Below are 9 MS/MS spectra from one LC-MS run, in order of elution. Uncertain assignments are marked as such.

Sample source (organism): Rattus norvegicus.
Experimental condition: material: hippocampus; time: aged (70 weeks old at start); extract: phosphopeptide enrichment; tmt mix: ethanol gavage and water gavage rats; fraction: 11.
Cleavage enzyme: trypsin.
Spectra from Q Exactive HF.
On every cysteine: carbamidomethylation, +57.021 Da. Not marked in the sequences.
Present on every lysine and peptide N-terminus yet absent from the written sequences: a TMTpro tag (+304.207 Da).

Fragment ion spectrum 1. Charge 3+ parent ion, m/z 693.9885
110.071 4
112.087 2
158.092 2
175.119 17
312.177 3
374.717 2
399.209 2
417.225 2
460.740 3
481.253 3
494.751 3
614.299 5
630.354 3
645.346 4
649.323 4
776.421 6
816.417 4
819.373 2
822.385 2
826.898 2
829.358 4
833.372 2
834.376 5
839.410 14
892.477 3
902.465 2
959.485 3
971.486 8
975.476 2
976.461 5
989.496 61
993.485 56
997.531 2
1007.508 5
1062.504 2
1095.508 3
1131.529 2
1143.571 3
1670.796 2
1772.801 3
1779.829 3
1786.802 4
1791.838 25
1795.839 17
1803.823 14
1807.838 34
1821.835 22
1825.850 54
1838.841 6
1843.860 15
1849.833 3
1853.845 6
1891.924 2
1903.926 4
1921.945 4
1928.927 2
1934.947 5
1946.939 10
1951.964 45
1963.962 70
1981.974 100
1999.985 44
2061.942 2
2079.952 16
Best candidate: GREEGSS[+79.9663]PGPQSQSHR - confident, 99%
Matched intensity: 28%; Species: Rattus norvegicus; Residues whose order the peaks leave open: G1-E4, P8-G9, P10-Q11, S12-Q13
Fragment assignments: 989.496 (b_7-H3PO4) | 993.485 (y_9) | 175.119 (y_1) | 2079.952 (precursor) | 839.410 (y_7) | 776.421 (b_4) | 614.299 (y_5) | 976.461 (y_9-NH3) | 110.071 (H immonium) | 816.417 (b_5-NH3) | 312.177 (y_2) | 630.354 (b_3-NH3) | 1143.571 (b_9-H3PO4) | 460.740 (b_6++) | 417.225 (b_5++) | 902.465 (b_6-H2O) | 399.209 (y_3) | 1670.796 (b_14-H3PO4) | 822.385 (y_7-NH3) | 158.092 (y_1-NH3) | 975.476 (y_9-H2O) | 1062.504 (y_10-H3PO4) | 112.087 (R-NH3 immonium)

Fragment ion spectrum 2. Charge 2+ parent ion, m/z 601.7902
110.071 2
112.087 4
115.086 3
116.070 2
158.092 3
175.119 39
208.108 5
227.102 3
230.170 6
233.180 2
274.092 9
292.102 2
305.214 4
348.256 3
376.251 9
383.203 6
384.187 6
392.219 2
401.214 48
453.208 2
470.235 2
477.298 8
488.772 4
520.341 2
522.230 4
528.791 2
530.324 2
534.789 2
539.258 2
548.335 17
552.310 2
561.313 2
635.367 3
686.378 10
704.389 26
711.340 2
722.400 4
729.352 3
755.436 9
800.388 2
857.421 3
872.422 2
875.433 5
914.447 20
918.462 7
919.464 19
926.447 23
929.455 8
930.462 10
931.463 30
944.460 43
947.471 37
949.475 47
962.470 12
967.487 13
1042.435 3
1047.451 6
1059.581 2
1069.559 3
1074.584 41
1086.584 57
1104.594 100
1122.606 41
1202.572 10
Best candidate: ATASS[+79.9663]PER - confident, 99%
Matched intensity: 24%; Residues whose order the peaks leave open: P6-E7
Fragment assignments: 401.214 (y_3) | 175.119 (y_1) | 704.389 (b_5-H3PO4) | 548.335 (b_3) | 1202.572 (precursor) | 376.251 (b_1) | 477.298 (b_2) | 384.187 (y_3-NH3) | 383.203 (y_3-H2O) | 305.214 (whole tag) | 112.087 (R-NH3 immonium) | 158.092 (y_1-NH3) | 635.367 (b_4) | 348.256 (a_1) | 729.352 (y_7-H3PO4) | 470.235 (y_4-H3PO4) | 520.341 (a_3) | 530.324 (b_3-H2O)

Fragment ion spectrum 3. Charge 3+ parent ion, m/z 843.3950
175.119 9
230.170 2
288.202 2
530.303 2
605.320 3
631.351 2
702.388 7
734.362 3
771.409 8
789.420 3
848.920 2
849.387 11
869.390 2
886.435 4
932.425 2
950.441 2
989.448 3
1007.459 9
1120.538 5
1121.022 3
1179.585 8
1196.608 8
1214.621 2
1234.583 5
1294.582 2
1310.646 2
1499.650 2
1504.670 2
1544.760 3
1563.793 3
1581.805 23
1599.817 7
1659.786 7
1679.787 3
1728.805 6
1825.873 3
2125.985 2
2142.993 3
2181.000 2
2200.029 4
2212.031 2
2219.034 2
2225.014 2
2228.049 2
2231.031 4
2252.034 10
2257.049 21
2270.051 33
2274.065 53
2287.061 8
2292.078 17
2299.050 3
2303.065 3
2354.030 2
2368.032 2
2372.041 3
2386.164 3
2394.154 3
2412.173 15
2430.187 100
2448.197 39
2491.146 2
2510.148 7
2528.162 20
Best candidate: GNEEDTGLNPGRDS[+79.9663]ATNQIR - confident, 99%
Matched intensity: 30%; Species: Rattus norvegicus; Residues whose order the peaks leave open: G1-E3, P10-R12, N17-Q18
Fragment assignments: 1581.805 (y_15-H3PO4) | 2528.162 (precursor) | 849.387 (b_5) | 175.119 (y_1) | 1007.459 (b_7) | 1196.608 (y_11-H3PO4) | 771.409 (y_7-H3PO4) | 702.388 (y_6) | 1659.786 (b_13) | 1728.805 (b_14-H3PO4) | 1234.583 (b_9) | 1120.538 (b_8) | 886.435 (y_8-H3PO4) | 734.362 (b_4) | 2142.993 (b_18-H3PO4) | 1679.787 (y_15) | 605.320 (b_3) | 1825.873 (y_17-H3PO4) | 1544.760 (b_12) | 989.448 (b_7-H2O) | 530.303 (y_4) | 1310.646 (y_12-H3PO4) | 1294.582 (y_11) | 631.351 (y_5) | 288.202 (y_2) | 932.425 (b_6-H2O) | 950.441 (b_6) | 869.390 (y_7) | 848.920 (y_16-H3PO4++)

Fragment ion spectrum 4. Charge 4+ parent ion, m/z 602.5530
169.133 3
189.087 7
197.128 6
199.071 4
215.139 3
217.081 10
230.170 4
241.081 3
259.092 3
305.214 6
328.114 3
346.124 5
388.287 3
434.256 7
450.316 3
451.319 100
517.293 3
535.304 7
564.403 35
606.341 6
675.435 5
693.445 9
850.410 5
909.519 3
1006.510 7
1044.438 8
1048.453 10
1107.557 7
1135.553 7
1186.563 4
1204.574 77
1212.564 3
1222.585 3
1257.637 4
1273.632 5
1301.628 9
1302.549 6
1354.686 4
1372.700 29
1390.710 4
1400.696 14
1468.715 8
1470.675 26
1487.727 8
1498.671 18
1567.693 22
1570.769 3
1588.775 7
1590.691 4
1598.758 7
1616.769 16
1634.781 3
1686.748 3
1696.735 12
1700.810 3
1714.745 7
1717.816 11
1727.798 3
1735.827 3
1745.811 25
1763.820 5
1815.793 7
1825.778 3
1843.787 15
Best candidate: ETAEDRES[+79.9663]PVSEEIK - confident, 98%
Matched intensity: 78%; Species: Rattus norvegicus; Residues whose order the peaks leave open: E4-D5, P9-V10, S11-E12
Fragment assignments: 451.319 (y_1) | 1204.574 (b_8-H3PO4) | 564.403 (y_2) | 1470.675 (a_10) | 1745.811 (b_13-H3PO4) | 1567.693 (b_11-H2O) | 1498.671 (b_10) | 1616.769 (b_12-H3PO4) | 1843.787 (b_13) | 1400.696 (b_10-H3PO4) | 1696.735 (b_12-H2O) | 217.081 (int(SE)) | 693.445 (y_3) | 1301.628 (b_9-H3PO4) | 1487.727 (b_11-H3PO4) | 1714.745 (b_12) | 1107.557 (a_7) | 1135.553 (b_7) | 1006.510 (b_6) | 189.087 (int(SE-CO)) | 1815.793 (a_13) | 434.256 (b_1) | 535.304 (b_2) | 197.128 (int(PV)) | 606.341 (b_3) | 305.214 (whole tag) | 1302.549 (b_8) | 850.410 (b_5) | 346.124 (int(SEE)) | 675.435 (y_3-H2O) | 199.071 (int(SE-H2O)) | 1825.778 (b_13-H2O) | 1686.748 (a_12) | 241.081 (int(EE-H2O)) | 909.519 (y_5) | 259.092 (int(EE)) | 517.293 (b_2-H2O) | 169.133 (int(PV-CO)) | 328.114 (int(SEE-H2O))

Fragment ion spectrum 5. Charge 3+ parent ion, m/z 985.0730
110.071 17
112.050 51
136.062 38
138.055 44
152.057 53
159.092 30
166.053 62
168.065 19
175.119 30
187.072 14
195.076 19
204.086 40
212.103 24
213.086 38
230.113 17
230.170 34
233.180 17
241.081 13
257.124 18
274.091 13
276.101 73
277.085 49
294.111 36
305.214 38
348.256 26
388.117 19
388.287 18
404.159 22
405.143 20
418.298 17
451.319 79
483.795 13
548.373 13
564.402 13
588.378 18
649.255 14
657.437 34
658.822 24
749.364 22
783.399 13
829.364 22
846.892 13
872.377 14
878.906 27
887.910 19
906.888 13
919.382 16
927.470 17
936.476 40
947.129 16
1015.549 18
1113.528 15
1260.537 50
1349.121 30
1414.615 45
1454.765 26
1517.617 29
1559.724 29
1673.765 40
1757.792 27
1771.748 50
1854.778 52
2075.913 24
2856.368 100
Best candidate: LRT[+79.9663]QDDGEDENNTWNGNSTQQM[+15.9949] - probable, 90%
Matched intensity: 38%; Residues whose order the peaks leave open: R2-D6, G7-D9, E10-N11, T13-Q20
Fragment assignments: 276.101 (y_2-H2O) | 166.053 (y_1) | 1854.778 (b_13-H2O) | 1771.748 (b_12) | 277.085 (y_2-NH3) | 1414.615 (b_9) | 1673.765 (b_12-H3PO4) | 305.214 (whole tag) | 294.111 (y_2) | 657.437 (b_3-H3PO4) | 159.092 (W immonium) | 1559.724 (b_11-H3PO4) | 658.822 (b_9-H3PO4++) | 829.364 (b_11++) | 404.159 (y_3-H2O) | 405.143 (y_3-NH3) | 887.910 (b_13-H3PO4++) | 1015.549 (b_6-H3PO4) | 418.298 (b_1) | 230.113 (y_2-CH4SO) | 1113.528 (b_6)

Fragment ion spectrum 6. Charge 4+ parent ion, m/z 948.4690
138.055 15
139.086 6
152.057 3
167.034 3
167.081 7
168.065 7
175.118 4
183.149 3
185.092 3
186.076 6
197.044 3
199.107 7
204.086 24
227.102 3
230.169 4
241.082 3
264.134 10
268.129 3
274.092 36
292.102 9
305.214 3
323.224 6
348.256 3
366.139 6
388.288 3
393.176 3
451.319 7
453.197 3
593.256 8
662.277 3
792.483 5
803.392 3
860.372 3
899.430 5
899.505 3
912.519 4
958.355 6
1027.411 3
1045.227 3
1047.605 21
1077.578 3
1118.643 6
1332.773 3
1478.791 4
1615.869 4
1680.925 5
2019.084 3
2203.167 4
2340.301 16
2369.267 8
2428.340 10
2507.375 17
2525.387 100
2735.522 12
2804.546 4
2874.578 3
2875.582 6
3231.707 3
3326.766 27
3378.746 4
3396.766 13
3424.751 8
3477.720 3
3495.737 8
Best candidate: TPS[+79.9663]PPEEASPLPSPTAS[+79.9663]PNHTLAPASPAPVRPR - unlikely, 25%; or TPS[+79.9663]PPEEASPLPS[+79.9663]PTASPNHTLAPASPAPVRPR - unlikely, 15%; or T[+79.9663]PSPPEEASPLPSPTAS[+79.9663]PNHTLAPASPAPVRPR - unlikely, 10%; or TPS[+79.9663]PPEEAS[+79.9663]PLPSPTASPNHTLAPASPAPVRPR - unlikely, 10%
Fragment assignments (first sequence): 1047.605 (y_10) | 1118.643 (y_11) | 792.483 (y_7) | 1680.925 (y_16) | 2203.167 (y_22-H3PO4) | 175.118 (y_1) | 305.214 (whole tag) | 1332.773 (y_13) | 2019.084 (y_20-H3PO4)

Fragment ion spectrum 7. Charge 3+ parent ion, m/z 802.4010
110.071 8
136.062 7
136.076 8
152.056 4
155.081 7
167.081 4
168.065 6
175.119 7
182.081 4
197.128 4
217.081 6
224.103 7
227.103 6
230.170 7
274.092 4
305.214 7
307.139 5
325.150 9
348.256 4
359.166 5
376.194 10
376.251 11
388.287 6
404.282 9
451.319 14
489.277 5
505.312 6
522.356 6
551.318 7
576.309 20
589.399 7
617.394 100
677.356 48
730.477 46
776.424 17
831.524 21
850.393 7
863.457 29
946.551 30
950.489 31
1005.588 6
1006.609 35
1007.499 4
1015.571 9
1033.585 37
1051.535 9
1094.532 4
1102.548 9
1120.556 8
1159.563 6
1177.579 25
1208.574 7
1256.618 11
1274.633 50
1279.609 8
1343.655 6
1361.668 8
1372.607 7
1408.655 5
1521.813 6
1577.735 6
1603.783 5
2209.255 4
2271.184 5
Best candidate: AQLITDSPGS[+79.9663]TSSVTSINSR - probable, 95%
Matched intensity: 70%; Species: Rattus norvegicus; Residues whose order the peaks leave open: Q2-L3, P8-S10, N18-S19
Fragment assignments: 617.394 (b_3) | 1274.633 (y_13-H3PO4) | 677.356 (y_6) | 730.477 (b_4) | 1033.585 (b_7) | 950.489 (y_9) | 946.551 (b_6) | 863.457 (y_8) | 1177.579 (y_12-H3PO4) | 831.524 (b_5) | 576.309 (y_5) | 776.424 (y_7) | 376.251 (b_1) | 376.194 (y_3) | 1051.535 (y_10) | 1015.571 (b_7-H2O) | 1120.556 (y_11-H3PO4) | 1361.668 (y_14-H3PO4) | 175.119 (y_1) | 305.214 (whole tag) | 1372.607 (y_13) | 155.081 (int(PG)) | 589.399 (a_3) | 1577.735 (y_16-H3PO4) | 217.081 (int(TD)) | 1005.588 (a_7) | 359.166 (y_3-NH3) | 489.277 (y_4) | 348.256 (a_1)

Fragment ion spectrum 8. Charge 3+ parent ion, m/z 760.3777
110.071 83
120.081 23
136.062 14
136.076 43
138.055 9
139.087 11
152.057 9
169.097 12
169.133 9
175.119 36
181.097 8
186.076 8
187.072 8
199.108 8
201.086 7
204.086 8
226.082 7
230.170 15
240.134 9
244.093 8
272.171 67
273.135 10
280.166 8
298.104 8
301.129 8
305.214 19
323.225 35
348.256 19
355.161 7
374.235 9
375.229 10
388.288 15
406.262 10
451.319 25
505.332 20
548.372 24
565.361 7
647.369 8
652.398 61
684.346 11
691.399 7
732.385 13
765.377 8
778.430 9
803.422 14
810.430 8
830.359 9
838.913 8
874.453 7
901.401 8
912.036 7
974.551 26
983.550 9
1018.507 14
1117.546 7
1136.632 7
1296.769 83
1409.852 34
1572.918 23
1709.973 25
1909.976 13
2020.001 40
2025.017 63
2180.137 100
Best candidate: TVFPFSYQESPPRS[+79.9663]PR - probable, 95%; or TVFPFSYQES[+79.9663]PPRSPR - unlikely, 5%
Matched intensity: 26%; Species: Rattus norvegicus; Residues whose order the peaks leave open: P4-S6, Y7-S14
Fragment assignments (first sequence): 272.171 (y_2) | 652.398 (b_3) | 136.076 (Y immonium) | 175.119 (y_1) | 120.081 (F immonium) | 505.332 (b_2) | 305.214 (whole tag) | 1909.976 (b_14-H3PO4) | 406.262 (b_1) | 983.550 (b_6) | 778.430 (y_7-H3PO4) | 765.377 (y_13-H3PO4++) | 838.913 (y_14-H3PO4++) | 691.399 (y_6-H3PO4)

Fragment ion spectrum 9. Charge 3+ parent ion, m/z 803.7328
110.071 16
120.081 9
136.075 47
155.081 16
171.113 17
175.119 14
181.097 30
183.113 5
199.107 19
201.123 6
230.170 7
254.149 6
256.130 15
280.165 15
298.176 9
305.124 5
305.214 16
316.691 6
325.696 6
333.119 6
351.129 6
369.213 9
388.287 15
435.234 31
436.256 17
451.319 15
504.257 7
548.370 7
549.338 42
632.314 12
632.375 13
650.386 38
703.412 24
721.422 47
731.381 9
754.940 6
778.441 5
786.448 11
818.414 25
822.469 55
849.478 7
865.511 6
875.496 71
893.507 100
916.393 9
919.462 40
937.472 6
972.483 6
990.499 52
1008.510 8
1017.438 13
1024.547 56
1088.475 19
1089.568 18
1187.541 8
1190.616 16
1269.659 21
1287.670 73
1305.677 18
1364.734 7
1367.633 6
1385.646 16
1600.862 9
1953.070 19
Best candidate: MLTATAMPTVATSVQS[+79.9663]PYR - confident, 99%
Matched intensity: 80%; Species: Rattus norvegicus; Residues whose order the peaks leave open: P8-T9, S13-S16, P17-Y18
Fragment assignments: 893.507 (b_6) | 1287.670 (y_12-H3PO4) | 875.496 (b_6-H2O) | 1024.547 (b_7) | 822.469 (b_5) | 990.499 (y_9-H3PO4) | 721.422 (b_4) | 136.075 (Y immonium) | 549.338 (b_2) | 919.462 (y_8-H3PO4) | 650.386 (b_3) | 435.234 (y_3) | 181.097 (int(PT-H2O)) | 818.414 (y_7-H3PO4) | 703.412 (b_4-H2O) | 199.107 (int(PT)) | 1088.475 (y_9) | 1089.568 (y_10-H3PO4) | 171.113 (int(VA)) | 436.256 (b_1) | 305.214 (whole tag) | 1190.616 (y_11-H3PO4) | 1385.646 (y_12) | 280.165 (int(PTV-H2O)) | 175.119 (y_1) | 632.375 (b_3-H2O) | 1017.438 (y_8) | 632.314 (y_5-H3PO4) | 916.393 (y_7) | 369.213 (int(PTVA)) | 298.176 (int(PTV)) | 731.381 (y_6-H3PO4) | 1187.541 (y_10) | 504.257 (y_4-H3PO4) | 1367.633 (y_12-H2O) | 865.511 (a_6) | 201.123 (int(TV)) | 183.113 (int(TV-H2O))